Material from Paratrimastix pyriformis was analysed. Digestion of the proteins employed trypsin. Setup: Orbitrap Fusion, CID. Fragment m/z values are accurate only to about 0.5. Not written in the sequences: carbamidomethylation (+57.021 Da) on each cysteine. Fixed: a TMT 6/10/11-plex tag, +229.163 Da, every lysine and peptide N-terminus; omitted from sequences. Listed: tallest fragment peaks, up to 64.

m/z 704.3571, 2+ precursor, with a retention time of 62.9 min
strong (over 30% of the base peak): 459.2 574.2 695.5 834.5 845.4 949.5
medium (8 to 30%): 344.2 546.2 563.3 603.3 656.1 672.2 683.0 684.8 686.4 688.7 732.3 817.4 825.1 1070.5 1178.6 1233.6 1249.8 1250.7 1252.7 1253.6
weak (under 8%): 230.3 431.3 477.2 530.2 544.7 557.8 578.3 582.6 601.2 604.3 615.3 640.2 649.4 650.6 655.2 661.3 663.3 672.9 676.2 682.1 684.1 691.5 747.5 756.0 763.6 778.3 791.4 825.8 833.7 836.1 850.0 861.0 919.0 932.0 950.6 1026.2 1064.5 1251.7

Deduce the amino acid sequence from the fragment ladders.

For the precursor at m/z 704.3571 in charge state 2+, the neutral mass is 1406.700 Da.

y series, C-terminal residue first, counted from water plus a proton (19.018):
y? 563.3: +544.3 = a gap, left open
y? 747.5: +184.2 = perhaps A + L/I, or P + S (order unknown)
y? 834.5: +87.0 = S
y? 949.5: +115.0 = D
y? 1064.5: +115.0 = D
From the last y ion to the whole peptide (MH+): 343.2 = N with the terminal +229.16

b-ion series, N-terminus onward, starting at 1.007 (a proton):
b1 344.2: +343.2 = N with the terminal +229.16
b2 459.2: +115.0 = D
b3 574.2: +115.0 = D
b4 661.3: +87.1 = S
b5 732.3: +71.0 = A
b6 845.4: +113.1 = L/I
b8 1070.5: +225.1 = perhaps P + Q (order unknown)
b9 1233.6: +163.1 = Y
MH+ less water exceeds the last b ion by 156.1, corresponding to R

That gives NDDSAL<225.1>YR; these steps do not settle the rest. L = Leu or Ile.

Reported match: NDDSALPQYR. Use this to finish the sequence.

225.1: PQ, 225.111 by calculation
Peptide mass: 1406.699 Da (calculated).

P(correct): 99%
Fragment assignments:
563.3: y4
747.5: y6
834.5: y7
949.5: y8
1064.5: y9
344.2: b1
459.2: b2
574.2: b3
661.3: b4
732.3: b5
845.4: b6
1070.5: b8
1233.6: b9
431.3: a2
546.2: a3 or y4-NH3
817.4: y7-NH3 or a6
695.5: precursor-H2O++
950.6: y8 13C